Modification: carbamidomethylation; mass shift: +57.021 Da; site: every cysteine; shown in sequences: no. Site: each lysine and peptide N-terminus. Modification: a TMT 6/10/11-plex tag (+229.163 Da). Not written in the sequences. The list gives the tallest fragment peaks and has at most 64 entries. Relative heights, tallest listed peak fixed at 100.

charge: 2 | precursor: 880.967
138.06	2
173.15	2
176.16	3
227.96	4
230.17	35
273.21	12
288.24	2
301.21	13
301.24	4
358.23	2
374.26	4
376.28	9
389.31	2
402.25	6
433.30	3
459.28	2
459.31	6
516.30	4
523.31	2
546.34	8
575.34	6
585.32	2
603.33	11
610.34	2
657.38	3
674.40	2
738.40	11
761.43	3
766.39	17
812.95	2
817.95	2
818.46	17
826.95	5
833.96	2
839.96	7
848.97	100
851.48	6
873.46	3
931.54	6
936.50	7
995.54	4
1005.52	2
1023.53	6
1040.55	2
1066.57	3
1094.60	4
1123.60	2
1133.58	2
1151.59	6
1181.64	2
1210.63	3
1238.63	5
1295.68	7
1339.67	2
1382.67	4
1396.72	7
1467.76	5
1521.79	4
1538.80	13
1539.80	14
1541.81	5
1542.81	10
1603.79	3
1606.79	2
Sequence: ATGGSYIGSQSM[+15.9949]K, probability 99%
Mods: oxidation on M12; Molecular formula: C69[13C]8H127N17[15N]2O25S; Monoisotopic mass: 1759.9180 Da; Share of listed intensity explained: 74%; Bonds covered: 11 of 12; Residues whose order the peaks leave open: I7-G8
Fragment annotation:
- parent-CH4SO++, 848.97
- whole tag, 230.17
- b6+, 766.39
- y6-CH4SO+, 818.46
- b1+, 301.21
- a1+, 273.21
- b5+, 603.33
- y4+, 738.40
- y1+, 376.28
- y3-CH4SO+, 546.34
- y12-CH4SO+, 1396.72
- b8+, 936.50
- y11-CH4SO+, 1295.68
- b2+, 402.25
- y2-CH4SO+, 459.31
- b10+, 1151.59
- b9+, 1023.53
- y7-CH4SO+, 931.54
- a5+, 575.34
- b11+, 1238.63
- b4+, 516.30
- y7+, 995.54
- y8-CH4SO+, 1094.60
- a2+, 374.26
- a11+, 1210.63
- y5-CH4SO+, 761.43
- y4-CH4SO+, 674.40
- a10+, 1123.60
- b5-H2O+, 585.32
- y9-CH4SO+, 1181.64
- b10-H2O+, 1133.58
- y3+, 610.34
- b3+, 459.28
- b9-H2O+, 1005.52
- y2+, 523.31

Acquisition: In terms of species, the sample is from Drosophila melanogaster. Sample conditions: material: embryos; time: 18-24 h after egg laying; extract: anti-HA immunoprecipitation; mixed conditions: BRWD3-HA IP and Oregon-R control IP, 3 replicates each. The protease here was trypsin. For these measurements the instrument was Orbitrap Fusion and fragmentation was done by HCD.